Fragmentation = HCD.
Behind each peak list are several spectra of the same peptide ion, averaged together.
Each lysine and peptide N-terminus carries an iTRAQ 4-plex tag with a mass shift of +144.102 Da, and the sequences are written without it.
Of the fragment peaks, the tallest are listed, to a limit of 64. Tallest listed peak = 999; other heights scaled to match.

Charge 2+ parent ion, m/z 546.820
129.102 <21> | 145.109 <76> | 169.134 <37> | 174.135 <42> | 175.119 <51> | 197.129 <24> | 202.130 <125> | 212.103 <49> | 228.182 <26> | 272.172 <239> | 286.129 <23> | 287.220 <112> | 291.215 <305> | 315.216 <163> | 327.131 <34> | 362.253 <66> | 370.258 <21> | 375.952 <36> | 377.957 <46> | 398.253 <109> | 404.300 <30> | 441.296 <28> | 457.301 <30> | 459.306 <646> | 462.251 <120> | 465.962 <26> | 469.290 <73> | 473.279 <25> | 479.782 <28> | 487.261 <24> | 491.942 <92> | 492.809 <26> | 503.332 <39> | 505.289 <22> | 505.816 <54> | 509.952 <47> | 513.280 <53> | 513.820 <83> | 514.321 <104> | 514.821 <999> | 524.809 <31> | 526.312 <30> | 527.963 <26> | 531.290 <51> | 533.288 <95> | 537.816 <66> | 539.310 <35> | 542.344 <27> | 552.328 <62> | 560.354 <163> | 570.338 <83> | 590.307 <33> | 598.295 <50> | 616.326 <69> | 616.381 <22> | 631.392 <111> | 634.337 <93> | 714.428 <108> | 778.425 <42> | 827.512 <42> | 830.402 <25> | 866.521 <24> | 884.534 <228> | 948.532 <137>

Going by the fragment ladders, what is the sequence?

A neutral mass of 1091.625 Da follows from the precursor at m/z 546.820 with charge 2+.

y-ion ladder, read starting at the C-terminus, from H2O plus a proton (19.018):
y1 291.215: +272.197 = K(+144.10)
y2 362.253: +71.038 = A
y3 459.306: +97.053 = P
y4 560.354: +101.048 = T
y5 631.392: +71.038 = A
y6 778.425: +147.033 = M(+15.99)
Remainder from the last y ion to MH+: 314.21 = maybe A + V, or G + L/I, after taking off the terminal +144.10; order not shown

Start at 1.007 (a proton) and follow the b series from the N-terminus:
b1 202.130: +201.123 = G with the terminal +144.10
b2 315.216: +113.086 = L/I
b3 462.251: +147.035 = M(+15.99)
b4 533.288: +71.037 = A
b5 634.337: +101.049 = T
The gap from the last b ion to the whole peptide (MH+, less water) is 440.29, which corresponds to residues left unassigned

The matched peptide reads GLM(ox)ATPAK and has a calculated mass of 1091.625 Da. Caveat: nothing in these steps tells L from I.

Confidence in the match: 99%
Fragment ions:
* 145.109 = tag ion
* 174.135 = a1
* 202.130 = b1
* 287.220 = a2
* 291.215 = y1
* 315.216 = b2
* 362.253 = y2
* 398.253 = b3-CH4SO
* 441.296 = y3-H2O
* 459.306 = y3
* 462.251 = b3
* 469.290 = b4-CH4SO
* 505.289 = a4
* 514.821 = prec-CH4SO²⁺
* 533.288 = b4
* 537.816 = prec-H2O²⁺
* 542.344 = y4-H2O
* 560.354 = y4
* 570.338 = b5-CH4SO
* 616.326 = b5-H2O
* 631.392 = y5
* 634.337 = b5
* 714.428 = y6-CH4SO
* 778.425 = y6
* 827.512 = y7-CH4SO